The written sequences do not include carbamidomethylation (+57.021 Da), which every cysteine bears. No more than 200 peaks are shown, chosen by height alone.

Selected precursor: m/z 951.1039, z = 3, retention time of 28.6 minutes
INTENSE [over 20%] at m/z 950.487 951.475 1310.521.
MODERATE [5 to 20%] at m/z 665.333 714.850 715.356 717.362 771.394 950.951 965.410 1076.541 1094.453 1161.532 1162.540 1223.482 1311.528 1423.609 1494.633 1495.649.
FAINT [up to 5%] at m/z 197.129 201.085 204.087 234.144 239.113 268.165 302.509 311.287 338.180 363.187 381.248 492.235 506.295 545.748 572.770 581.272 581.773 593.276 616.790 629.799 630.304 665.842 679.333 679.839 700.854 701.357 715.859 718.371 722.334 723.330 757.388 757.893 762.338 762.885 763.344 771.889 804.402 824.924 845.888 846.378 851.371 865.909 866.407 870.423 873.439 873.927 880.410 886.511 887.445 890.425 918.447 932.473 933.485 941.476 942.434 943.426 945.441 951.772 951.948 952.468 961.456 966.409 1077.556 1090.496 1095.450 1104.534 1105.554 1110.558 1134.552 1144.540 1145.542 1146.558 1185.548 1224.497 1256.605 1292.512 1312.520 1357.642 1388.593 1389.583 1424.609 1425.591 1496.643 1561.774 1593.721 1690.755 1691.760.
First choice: SSDKTNEKAEAPVALSEENEETEESK (confidence 0.99)
Modified residues: none; Theoretical neutral mass: 2850.2890 Da; Mass error: +0.3 ppm; Share of listed intensity explained: 42%; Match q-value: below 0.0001; Measured neutral mass: 2850.290 Da
Fragment ions: 1310.521 [y11]; 1311.528 [y11 13C]; 1494.633 [y13]; 1423.609 [y12]; 1161.532 [b11]; 1094.453 [y9]; 714.850 [b14++]; 1223.482 [y10]; 771.394 [b15++]; 1162.540 [b11 13C]; 965.410 [y8]; 715.356 [b14++ 13C]; 1495.649 [y13 13C]; 268.165 [internal APV]; 1690.755 [y15]; 1424.609 [y12 13C]; 679.333 [b13++]; 845.888 [y15++]; 771.889 [b15++ 13C]; 1095.450 [y9 13C]; 722.334 [y6]; 851.371 [y7]; 966.409 [y8 13C]; 679.839 [b13++ 13C]; 381.248 [internal PVAL]; 715.859 [b14++ 13C2]; 234.144 [y2]; 629.799 [b12++]; 1090.496 [b10]; 197.129 [internal PV]; 1691.760 [y15 13C]; 593.276 [y5]; 1593.721 [y14]; 1292.512 [y11-H2O]; 890.425 [b8]; 961.456 [b9]; 1357.642 [b13]; 945.441 [precursor-NH3+++]; 581.773 [b11++ 13C]; 1496.643 [y13 13C2]; 363.187 [y3]; 762.885 [b15-NH3++]; 572.770 [b11-NH3++]; 545.748 [b10++]; 870.423 [b17-H2O++]; 762.338 [b7]; 201.085 [b4-NH3++]; 492.235 [y4]; 723.330 [y6 13C]; 630.304 [b12++ 13C]; 581.272 [b11++]

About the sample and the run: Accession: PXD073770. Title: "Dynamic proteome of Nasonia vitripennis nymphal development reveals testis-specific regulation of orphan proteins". Sample: Nasonia vitripennis. Proteins were proteolysed with trypsin. What were the spectra measured on? Q Exactive HF.